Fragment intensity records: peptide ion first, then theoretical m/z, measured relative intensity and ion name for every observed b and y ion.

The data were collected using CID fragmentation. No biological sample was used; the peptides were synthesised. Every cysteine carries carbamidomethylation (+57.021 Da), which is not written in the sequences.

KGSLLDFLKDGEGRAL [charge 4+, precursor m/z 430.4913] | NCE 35
  610.817:100 = y11 2+
  553.304:69 = y10 2+
  479.769:54 = y9 2+
  369.205:51 = y10 3+
  386.240:49 = b4
  614.351:23 = b6
  499.324:22 = b5
  416.262:21 = y4
  250.166:18 = b5 2+
  423.227:17 = y8 2+
  307.679:16 = b6 2+
  602.326:13 = y6
  530.954:6 = y15 3+
  381.213:6 = b7 2+
  359.180:6 = y7 2+
  359.240:6 = y3
  132.102:4 = y1
  445.242:4 = y12 3+
  320.182:3 = y9 3+
  761.419:3 = b7
  373.213:3 = b10 3+
  587.827:3 = b11 2+
  545.304:2 = y5
  208.634:2 = y4 2+
  529.954:2 = b15 3+
  392.220:2 = b11 3+
  437.755:2 = b8 2+
  186.124:2 = b2
  506.275:1 = b14 3+
  559.316:1 = b10 2+
  203.139:1 = y2
  334.871:1 = b9 3+
  717.353:1 = y7
  273.156:1 = b3
  652.348:1 = b12 2+
  282.487:1 = y8 3+
  511.947:1 = y14 3+
  454.242:1 = b13 3+
  667.359:1 = y12 2+
  435.235:1 = b12 3+
  680.859:1 = b13 2+
  794.428:1 = b15 2+
  874.503:1 = b8
  767.417:1 = y14 2+
  958.532:1 = y9
  137.081:1 = b3 2+

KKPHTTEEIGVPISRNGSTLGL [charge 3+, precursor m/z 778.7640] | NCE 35
  610.835:100 = b11 2+
  1114.621:49 = y11
  557.814:42 = y11 2+
  1220.663:22 = b11
  1017.042:15 = b19 2+
  1017.569:15 = y10
  1073.584:10 = b20 2+
  1039.547:10 = y20 2+
  1102.095:10 = b21 2+
  1103.595:8 = y21 2+
  904.485:7 = y9
  561.301:7 = b10 2+
  966.518:6 = b18 2+
  659.362:5 = b12 2+
  532.790:5 = b9 2+
  837.470:4 = b15 2+
  661.352:4 = y7
  817.453:3 = y8
  1064.573:3 = b9
  923.003:3 = b17 2+
  759.420:3 = b14 2+
  1270.711:2 = y13
  693.404:2 = b6
  894.492:2 = b16 2+
  635.859:2 = y13 2+
  692.401:2 = y14 2+
  491.309:2 = b4
  302.207:1 = y3
  452.746:1 = y9 2+
  1121.595:1 = b10
  822.447:1 = b7
  403.255:1 = y4
  871.968:1 = y17 2+
  547.309:1 = y6
  951.489:1 = b8
  476.248:1 = b8 2+
  991.021:1 = y19 2+
  490.287:1 = y5
  607.349:1 = y12 2+
  821.444:1 = y16 2+
  509.288:1 = y10 2+
  1213.690:1 = y12
  354.250:1 = b3
  257.197:1 = b2
  246.158:1 = b4 2+
  296.682:1 = b5 2+
  1383.795:1 = y14
  1430.800:1 = b13
  411.727:1 = b7 2+
  1673.933:1 = b15
  347.206:1 = b6 2+

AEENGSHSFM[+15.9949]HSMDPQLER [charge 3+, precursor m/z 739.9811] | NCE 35
  642.357:100 = y5
  788.793:93 = b14 2+
  731.280:55 = b13 2+
  888.424:30 = y7
  1009.428:23 = y17 2+
  665.759:20 = b12 2+
  757.384:17 = y6
  975.456:17 = y8
  630.279:14 = y10 2+
  944.907:12 = y16 2+
  622.243:12 = b11 2+
  725.285:11 = b7
  556.761:11 = y9 2+
  815.859:10 = y13 2+
  887.885:8 = y15 2+
  1022.412:8 = b18 2+
  959.385:6 = b9
  1106.421:6 = b10
  859.375:6 = y14 2+
  747.329:3 = y12 2+
  812.317:3 = b8
  1112.515:3 = y9
  837.320:3 = b15 2+
  901.349:2 = b16 2+
  545.304:2 = y4
  417.246:2 = y3
  480.196:2 = b9 2+
  330.130:2 = b3
  363.146:2 = b7 2+
  501.194:1 = b5
  304.162:1 = y2
  321.682:1 = y5 2+
  588.226:1 = b6
  1259.551:1 = y10
  273.156:1 = y4 2+
  379.196:1 = y6 2+
  444.173:1 = b4
  1330.512:1 = b12
  1493.651:1 = y12
  1243.480:1 = b11
  209.126:1 = y3 2+
  1576.579:1 = b14
  1073.949:1 = y18 2+
  1461.552:1 = b13
  1406.619:1 = y11

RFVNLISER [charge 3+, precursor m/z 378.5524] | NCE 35
  391.194:100 = y3
  630.372:62 = b5
  315.690:23 = b5 2+
  504.278:19 = y4
  372.232:17 = b6 2+
  517.288:17 = b4
  252.642:13 = y4 2+
  415.740:5 = y7 2+
  415.748:5 = b7 2+
  304.162:4 = y2
  304.177:4 = b2
  175.119:4 = y1
  309.184:3 = y5 2+
  259.148:2 = b4 2+
  403.245:2 = b3
  196.100:2 = y3 2+
  366.206:1 = y6 2+
  617.362:1 = y5
  743.456:1 = b6
  202.126:1 = b3 2+
  489.274:1 = y8 2+
  731.405:1 = y6

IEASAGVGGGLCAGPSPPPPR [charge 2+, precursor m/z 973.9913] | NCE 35
  1319.652:100 = y14
  563.330:93 = y5
  804.436:67 = y8
  1384.653:51 = b16
  1035.504:37 = y10
  747.415:32 = y7
  852.928:30 = y19 2+
  1143.546:25 = b13
  875.473:25 = y9
  1262.631:23 = y13
  1475.742:21 = y16
  817.409:19 = y18 2+
  466.277:17 = y4
  1205.609:16 = y12
  773.893:16 = y17 2+
  1200.568:15 = b14
  912.479:15 = b11
  628.330:15 = b7
  738.375:12 = y16 2+
  1072.509:11 = b12
  1148.588:10 = y11
  369.224:8 = y3
  1418.721:8 = y15
  1481.705:5 = b17
  917.449:5 = y20 2+
  799.394:5 = b10
  685.352:5 = b8
  742.373:4 = b9
  1578.758:4 = b18
  1546.779:4 = y17
  529.262:3 = b6
  472.240:3 = b5
  650.362:3 = y6
  314.171:3 = b3
  709.864:2 = y15 2+
  401.203:2 = b4
  1675.811:1 = b19
  1297.620:1 = b15
  1772.864:1 = b20
  1633.812:1 = y18
  1704.849:1 = y19
  518.256:1 = y10 2+
  272.172:1 = y2
  603.308:1 = y12 2+

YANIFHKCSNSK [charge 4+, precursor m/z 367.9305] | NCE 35
  435.884:100 = y11 3+
  412.205:40 = y10 3+
  412.526:40 = b10 3+
  430.706:21 = y7 2+
  504.240:18 = y8 2+
  560.782:11 = y9 2+
  561.263:11 = b9 2+
  362.176:5 = y6 2+
  235.108:4 = b2
  147.113:4 = y1
  617.803:3 = y10 2+
  618.285:3 = b10 2+
  462.235:2 = b4
  336.496:2 = y8 3+
  349.151:2 = b3
  345.501:2 = b8 3+
  218.114:2 = y4 2+
  437.732:2 = b7 2+
  595.250:1 = y5
  374.190:1 = y9 3+
  374.511:1 = b9 3+
  287.473:1 = y7 3+
  609.303:1 = b5
  234.145:1 = y2
  298.129:1 = y5 2+
  441.536:1 = b11 3+
  348.188:1 = y3
  723.345:1 = y6
  241.787:1 = y6 3+
  292.157:1 = b7 3+
  373.685:1 = b6 2+
  860.404:1 = y7
  661.801:1 = b11 2+

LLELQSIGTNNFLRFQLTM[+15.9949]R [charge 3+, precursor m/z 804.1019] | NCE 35
  907.473:100 = y15 2+
  1092.565:78 = y18 2+
  863.956:39 = y14 2+
  778.904:36 = y12 2+
  356.218:17 = b3
  484.261:14 = y7 2+
  597.361:14 = b5
  469.302:12 = b4
  684.393:11 = b6
  671.358:10 = y10 2+
  938.010:6 = b16 2+
  807.414:6 = y13 2+
  614.337:5 = y9 2+
  854.498:5 = b8
  955.546:4 = b9
  536.286:4 = y4
  423.202:4 = y3
  540.803:4 = y8 2+
  728.380:3 = y11 2+
  873.981:3 = b15 2+
  811.413:3 = y6
  322.154:2 = y2
  994.552:2 = b17 2+
  664.345:2 = y5
  227.175:2 = b2
  1118.593:1 = b19 2+
  1080.598:1 = y8
  406.210:1 = y6 2+
  797.477:1 = b7
  332.676:1 = y5 2+
  1069.589:1 = b10
  1183.632:1 = b11
  268.647:1 = y4 2+
  967.514:1 = y7
  1443.784:1 = b13
  1227.667:1 = y9
  1746.954:1 = b15

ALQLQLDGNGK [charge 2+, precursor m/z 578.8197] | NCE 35
  486.759:100 = y9 2+
  844.452:100 = y8
  731.368:81 = y7
  603.310:80 = y6
  490.226:61 = y5
  313.187:52 = b3
  667.414:43 = b6
  554.330:43 = b5
  426.271:38 = b4
  375.199:37 = y4
  972.511:30 = y9
  782.441:28 = b7
  953.505:19 = b9
  204.134:9 = y2
  185.128:9 = b2
  543.301:9 = y10 2+
  839.462:7 = b8
  318.177:6 = y3
  1010.527:6 = b10
  366.188:2 = y7 2+
  422.730:1 = y8 2+
  302.158:1 = y6 2+
  1085.595:1 = y10

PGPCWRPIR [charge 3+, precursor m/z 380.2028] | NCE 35
  521.274:100 = y8 2+
  492.763:84 = y7 2+
  155.081:8 = b2
  364.222:8 = y5 2+
  444.237:5 = y6 2+
  385.256:4 = y3
  482.745:4 = b8 2+
  175.119:4 = y1
  288.203:3 = y2
  412.165:2 = b4
  541.357:1 = y4
  598.244:1 = b5
  426.203:1 = b7 2+
  271.182:1 = y4 2+
  252.134:1 = b3
  727.436:1 = y5
  193.132:1 = y3 2+
  754.345:1 = b6

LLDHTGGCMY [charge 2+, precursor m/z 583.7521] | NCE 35
  493.215:100 = b9 2+
  985.423:69 = b9
  854.383:40 = b8
  479.261:34 = b4
  182.081:19 = y1
  940.329:18 = y8
  313.122:15 = y2
  427.695:9 = b8 2+
  470.668:9 = y8 2+
  688.243:5 = y6
  227.175:5 = b2
  637.330:4 = b6
  473.152:4 = y3
  694.352:4 = b7
  527.210:3 = y9 2+
  530.174:3 = y4
  825.302:3 = y7
  342.202:2 = b3
  1053.413:2 = y9
  319.169:1 = b6 2+
  580.309:1 = b5

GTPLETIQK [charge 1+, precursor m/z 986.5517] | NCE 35
  828.483:100 = y7
  489.303:38 = y4
  712.388:21 = b7
  840.446:20 = b8
  618.346:18 = y5
  599.304:10 = b6
  388.255:8 = y3
  498.256:6 = b5
  731.430:2 = y6
  369.213:2 = b4
  275.171:1 = y2

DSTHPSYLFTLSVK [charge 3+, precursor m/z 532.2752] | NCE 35
  451.206:100 = b8 2+
  694.413:97 = y6
  547.345:58 = y5
  347.710:39 = y6 2+
  696.880:39 = y12 2+
  524.740:35 = b9 2+
  788.321:32 = b7
  901.405:28 = b8
  446.297:21 = y4
  404.252:12 = y7 2+
  333.213:10 = y3
  575.264:10 = b10 2+
  577.826:7 = y10 2+
  631.806:6 = b11 2+
  807.497:6 = y7
  274.176:5 = y5 2+
  441.173:5 = b4
  675.322:4 = b12 2+
  485.784:4 = y8 2+
  203.066:3 = b2
  1048.473:3 = b9
  646.356:3 = y11 2+
  625.258:2 = b6
  221.090:2 = b4 2+
  246.181:1 = y2
  724.856:1 = b13 2+
  740.396:1 = y13 2+
  304.114:1 = b3
  1149.521:1 = b10
  1154.646:1 = y10
  970.561:1 = y8
  313.132:1 = b6 2+
  538.226:1 = b5
  167.110:1 = y3 2+
  529.300:1 = y9 2+
  147.113:1 = y1

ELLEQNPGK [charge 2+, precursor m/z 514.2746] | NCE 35
  672.331:100 = y6
  543.289:94 = y5
  415.230:83 = y4
  393.211:78 = y7 2+
  301.187:76 = y3
  785.415:54 = y7
  243.134:48 = b2
  485.261:9 = b4
  356.218:9 = b3
  727.362:8 = b6
  204.134:6 = y2
  613.319:5 = b5
  336.669:5 = y6 2+
  449.753:3 = y8 2+
  881.436:1 = b8
  147.113:1 = y1
  824.415:1 = b7
  898.499:1 = y8
  272.148:1 = y5 2+